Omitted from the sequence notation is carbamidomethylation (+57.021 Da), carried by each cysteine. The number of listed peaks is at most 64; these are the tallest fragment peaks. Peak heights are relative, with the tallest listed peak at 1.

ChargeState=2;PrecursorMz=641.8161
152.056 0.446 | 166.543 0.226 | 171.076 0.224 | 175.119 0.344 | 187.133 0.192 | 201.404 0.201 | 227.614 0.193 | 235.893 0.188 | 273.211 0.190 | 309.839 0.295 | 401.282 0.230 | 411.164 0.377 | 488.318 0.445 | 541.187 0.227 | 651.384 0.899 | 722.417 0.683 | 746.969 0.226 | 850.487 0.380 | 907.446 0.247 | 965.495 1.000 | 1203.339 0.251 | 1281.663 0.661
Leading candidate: TSEDQAYSLIR
Match confidence: 99%
Other contenders: n/a
PTMs: none
Molecular formula: C54H87N15O21
Share of listed intensity explained: 52%
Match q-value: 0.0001
Protein: AT-rich interactive domain-containing protein arid-1 (arid-1, A0A0K3AXH1)
Position in protein: 420-430
Protein's organism: Caenorhabditis elegans
Matched peaks: 171.076 [b2-H2O] | 175.119 [y1] | 401.282 [y3] | 488.318 [y4] | 651.384 [y5] | 722.417 [y6] | 850.487 [y7] | 965.495 [y8]

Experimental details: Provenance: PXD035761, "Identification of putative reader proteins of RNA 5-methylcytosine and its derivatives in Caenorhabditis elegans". organism=Caenorhabditis elegans. The peptides result from digestion with trypsin. Mass spectrometer: Q Exactive. The peak lists were processed by MaxQuant, which moves fragments of known charge to their 1+ m/z.